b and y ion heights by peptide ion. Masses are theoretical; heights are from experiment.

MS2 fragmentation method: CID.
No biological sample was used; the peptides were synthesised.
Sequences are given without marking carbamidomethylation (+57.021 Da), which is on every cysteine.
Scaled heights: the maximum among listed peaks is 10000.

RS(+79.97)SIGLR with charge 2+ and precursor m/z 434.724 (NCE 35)
175.12,10000 "y1+";
229.66,1000 "y4++";
273.17,400 "y5++";
288.20,3101 "y2+";
291.13,300 "b5++";
324.11,7798 "b2+";
345.22,8301 "y3+";
347.67,1400 "b6++";
356.67,1700 "y6++";
411.14,2200 "b3+";
458.31,1500 "y4+";
524.22,4399 "b4+";
545.34,8198 "y5+";
581.24,1500 "b5+";
694.33,6602 "b6+";
712.34,1899 "y6+"

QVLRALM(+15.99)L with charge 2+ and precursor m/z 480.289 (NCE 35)
228.13,667 "b2+";
279.14,4666 "y2+";
392.22,1333 "y3+";
414.74,10000 "b7++";
463.26,3999 "y4+";
619.36,1333 "y5+";
681.44,2000 "b6+";
732.44,2666 "y6+";
828.48,3333 "b7+"

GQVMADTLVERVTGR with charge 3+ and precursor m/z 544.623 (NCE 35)
186.09,1000 "b2+";
285.16,800 "b3+";
359.20,100 "y6++";
416.20,200 "b4+";
465.28,100 "y8++";
487.23,400 "b5+";
515.80,400 "y9++";
573.32,700 "y10++";
608.84,1801 "y11++";
674.36,4700 "y12++";
703.31,100 "b7+";
723.89,10000 "y13++"

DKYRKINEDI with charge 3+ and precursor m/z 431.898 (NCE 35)
132.10,200 "y1+";
244.13,100 "b2+";
247.13,200 "y2+";
402.74,200 "b6++";
524.28,2200 "b8++";
525.78,1400 "y8++";
581.80,10000 "b9++"

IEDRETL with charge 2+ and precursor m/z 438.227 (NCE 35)
132.10,600 "y1+";
233.15,700 "y2+";
243.13,3799 "b2+";
358.16,1600 "b3+";
362.19,200 "y3+";
372.68,2800 "b6++";
381.69,700 "y6++";
514.26,200 "b4+";
518.29,800 "y4+";
633.32,10000 "y5+";
643.30,1100 "b5+";
744.35,3899 "b6+";
762.36,3101 "y6+"

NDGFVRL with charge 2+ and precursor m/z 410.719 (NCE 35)
132.10,700 "y1+";
230.08,5698 "b2+";
287.10,1801 "b3+";
288.20,3201 "y2+";
345.17,3201 "b6++";
353.70,2000 "y6++";
387.27,6802 "y3+";
434.17,2700 "b4+";
533.24,700 "b5+";
534.34,1899 "y4+";
591.36,10000 "y5+";
689.34,1700 "b6+";
706.39,1000 "y6+"

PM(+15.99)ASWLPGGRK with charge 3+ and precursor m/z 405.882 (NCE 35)
245.10,300 "b2+";
257.66,10000 "y5++";
314.20,300 "y6++";
316.13,400 "b3+";
360.24,200 "y3+";
417.26,1600 "y4+";
486.27,1700 "y9++";
514.31,8701 "y5+";
535.27,200 "b10++";
559.79,300 "y10++";
589.24,2900 "b5+";
702.33,2000 "b6+"

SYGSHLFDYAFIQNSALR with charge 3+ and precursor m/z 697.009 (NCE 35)
251.10,211 "b2+";
288.20,737 "y2+";
344.69,737 "y6++";
359.24,632 "y3+";
395.16,211 "b4+";
396.69,211 "b7++";
401.23,737 "y7++";
446.27,1685 "y4+";
454.20,316 "b8++";
474.77,1895 "y8++";
510.29,632 "y9++";
532.22,842 "b5+";
535.73,737 "b9++";
560.32,4421 "y5+";
571.25,1578 "b10++";
591.82,632 "y10++";
645.30,6948 "b6+";
649.33,632 "y11++";
688.37,10000 "y6+";
701.33,211 "b12++";
722.86,316 "y12++";
765.36,4841 "b13++";
779.41,316 "y13++";
792.37,526 "b7+";
801.46,2632 "y7+";
822.38,2000 "b14++";
847.94,316 "y14++";
865.89,1158 "b15++";
891.45,211 "y15++";
901.41,1473 "b16++";
907.39,632 "b8+";
919.96,316 "y16++";
948.53,2527 "y8+";
957.95,3579 "b17++";
1019.56,316 "y9+";
1070.46,211 "b9+";
1141.49,2106 "b10+";
1182.63,211 "y10+";
1288.56,1895 "b11+";
1401.65,842 "b12+"

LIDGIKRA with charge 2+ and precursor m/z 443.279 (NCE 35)
227.18,1801 "b2+";
246.16,500 "y2+";
272.68,1500 "y5++";
330.20,6201 "y6++";
342.20,1600 "b3+";
374.25,1600 "y3+";
386.74,3101 "y7++";
398.76,1801 "b7++";
399.22,1300 "b4+";
487.34,400 "y4+";
512.31,300 "b5+";
544.36,3501 "y5+";
659.38,10000 "y6+";
772.47,300 "y7+"

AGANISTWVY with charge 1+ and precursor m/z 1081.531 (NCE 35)
427.23,700 "b5+";
467.23,200 "y3+";
514.26,400 "b6+";
568.28,500 "y4+";
615.31,700 "b7+";
655.31,600 "y5+";
768.39,400 "y6+";
801.39,3799 "b8+";
882.44,6299 "y7+";
900.46,10000 "b9+"

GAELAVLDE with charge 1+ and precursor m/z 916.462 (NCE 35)
371.19,300 "b4+";
442.23,1500 "b5+";
475.24,400 "y4+";
541.30,8198 "b6+";
546.28,600 "y5+";
654.38,10000 "b7+";
659.36,700 "y6+";
769.41,6299 "b8+";
788.40,400 "y7+";
859.44,800 "y8+"

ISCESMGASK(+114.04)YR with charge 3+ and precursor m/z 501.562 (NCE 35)
175.12,400 "y1+";
201.12,1500 "b2+";
290.66,200 "y3++";
334.18,1801 "y4++";
338.18,2400 "y2+";
361.15,100 "b3+";
369.70,400 "y5++";
398.21,1200 "y6++";
463.73,2400 "y7++";
490.20,5298 "b4+";
571.77,1400 "y9++";
577.23,700 "b5+";
580.32,1400 "y3+";
583.25,200 "b10++";
651.78,9302 "y10++";
664.78,300 "b11++";
667.35,2800 "y4+";
695.30,10000 "y11++";
708.27,300 "b6+";
738.39,600 "y5+";
765.29,800 "b7+";
795.41,1300 "y6+";
836.33,300 "b8+";
926.45,200 "y7+";
1013.48,300 "y8+"

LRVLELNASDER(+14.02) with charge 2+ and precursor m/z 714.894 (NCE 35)
270.19,300 "b2+";
318.18,4800 "y2+";
369.26,100 "b3+";
433.20,200 "y3+";
482.34,200 "b4+";
520.24,200 "y4+";
591.27,200 "y5+";
611.39,1000 "b5+";
658.35,500 "y11++";
705.32,5898 "y6+";
724.47,100 "b6+";
818.40,1000 "y7+";
838.51,300 "b7+";
909.55,300 "b8+";
947.44,400 "y8+";
996.58,300 "b9+";
1060.53,300 "y9+";
1111.61,10000 "b10+";
1159.60,600 "y10+";
1240.65,900 "b11+"

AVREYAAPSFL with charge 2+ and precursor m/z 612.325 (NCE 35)
279.17,400 "y2+";
327.21,100 "b3+";
429.73,200 "b8++";
456.26,100 "b4+";
463.26,8501 "y4+";
473.24,200 "b9++";
534.29,1500 "y5+";
546.78,5098 "b10++";
619.32,200 "b5+";
690.36,1500 "b6+";
761.39,10000 "b7+";
897.44,200 "y8+";
945.48,800 "b9+";
1092.55,200 "b10+"